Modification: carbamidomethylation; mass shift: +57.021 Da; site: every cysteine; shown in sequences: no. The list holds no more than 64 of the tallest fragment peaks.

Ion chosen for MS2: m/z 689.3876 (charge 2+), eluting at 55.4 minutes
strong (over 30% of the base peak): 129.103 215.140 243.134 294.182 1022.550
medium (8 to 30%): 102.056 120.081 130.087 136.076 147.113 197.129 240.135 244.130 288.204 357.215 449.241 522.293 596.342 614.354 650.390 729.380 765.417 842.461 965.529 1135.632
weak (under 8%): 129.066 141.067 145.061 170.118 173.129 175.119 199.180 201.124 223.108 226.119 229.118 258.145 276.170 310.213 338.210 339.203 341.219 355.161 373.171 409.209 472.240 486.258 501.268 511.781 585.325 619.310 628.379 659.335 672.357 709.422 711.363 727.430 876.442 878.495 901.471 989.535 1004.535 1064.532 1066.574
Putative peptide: ELIGSLDKLDFK (very strong, 99%)
Elemental formula: C63H104N14O20 | Calculated mass: 1376.7551 Da | Explained intensity: 71% | Bond coverage: 10 of 11 | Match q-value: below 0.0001 | From protein: Knotted carbamoyltransferase YgeW (ygeW, A0A0B7GWW4) | Precursor neutral mass: 1376.761 Da | Residues the ladder does not order: E1-L2
Fragment assignments:
* 102.056 = a1
* 120.081 = imm(F)
* 129.103 = y1-H2O
* 130.087 = y1-NH3
* 145.061 = GS internal
* 147.113 = y1
* 173.129 = SL-CO internal
* 201.124 = SL internal
* 215.140 = a2
* 229.118 = LD internal
* 240.135 = IGS-H2O internal
* 243.134 = b2
* 244.130 = DK internal
* 258.145 = IGS internal
* 276.170 = y2-H2O
* 294.182 = y2
* 338.210 = b3-H2O
* 357.215 = LDK internal
* 373.171 = GSLD internal
* 409.209 = y3
* 472.240 = DKLD internal
* 511.781 = y9 2+
* 522.293 = y4
* 650.390 = y5
* 765.417 = y6
* 878.495 = y7
* 965.529 = y8
* 1004.535 = y9-H2O
* 1022.550 = y9
* 1066.574 = b10-H2O
* 1135.632 = y10

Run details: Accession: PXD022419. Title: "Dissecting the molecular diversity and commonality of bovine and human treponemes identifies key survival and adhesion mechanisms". Experimental condition: material: cell pellet. The sample was digested using trypsin. Mass spectrometer used: Q Exactive.